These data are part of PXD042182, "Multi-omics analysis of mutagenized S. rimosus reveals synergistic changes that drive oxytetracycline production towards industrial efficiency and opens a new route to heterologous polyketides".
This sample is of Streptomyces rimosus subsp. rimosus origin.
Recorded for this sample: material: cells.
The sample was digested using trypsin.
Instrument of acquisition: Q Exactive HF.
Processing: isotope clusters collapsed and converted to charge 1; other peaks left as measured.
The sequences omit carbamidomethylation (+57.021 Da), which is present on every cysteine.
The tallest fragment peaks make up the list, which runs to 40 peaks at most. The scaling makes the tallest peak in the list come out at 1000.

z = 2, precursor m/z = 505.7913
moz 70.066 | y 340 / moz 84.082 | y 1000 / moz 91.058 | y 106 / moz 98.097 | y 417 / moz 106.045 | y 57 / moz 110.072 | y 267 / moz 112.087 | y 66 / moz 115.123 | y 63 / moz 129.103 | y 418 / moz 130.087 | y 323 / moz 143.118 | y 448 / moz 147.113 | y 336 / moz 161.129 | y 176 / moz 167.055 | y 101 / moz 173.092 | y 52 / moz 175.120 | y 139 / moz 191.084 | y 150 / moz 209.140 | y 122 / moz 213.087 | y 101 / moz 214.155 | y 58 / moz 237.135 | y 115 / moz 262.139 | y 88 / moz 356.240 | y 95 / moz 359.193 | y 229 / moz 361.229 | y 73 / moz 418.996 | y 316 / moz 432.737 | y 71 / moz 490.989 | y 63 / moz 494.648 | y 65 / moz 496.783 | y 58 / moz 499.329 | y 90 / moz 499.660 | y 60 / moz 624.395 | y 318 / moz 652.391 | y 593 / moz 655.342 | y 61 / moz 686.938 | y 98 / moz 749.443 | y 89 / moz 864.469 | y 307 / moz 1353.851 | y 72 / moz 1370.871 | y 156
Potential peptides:
  AKRPAGAPDK | 0.90
PTMs: none
Chemical formula: C43H75N15O13
Backbone bonds with an ion: 4 of 9
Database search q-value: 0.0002
Protein's organism: Streptomyces rimosus
Precursor neutral mass: 1009.568 Da
Assignments: 147.113 [y1 +K], 262.139 [y2 +D], 359.193 [y3 +P], 655.342 [y7], 356.240 [b3 +AKR], 652.391 [b7], 749.443 [b8 +P], 864.469 [b9 +D], 432.737 [b9^2], 129.103 [y1-H2O], 130.087 [y1-NH3], 624.395 [a7], 496.783 [precursor-H2O^2], 70.066 [immonium P], 84.082 [immonium K-NH3], 112.087 [immonium R-NH3]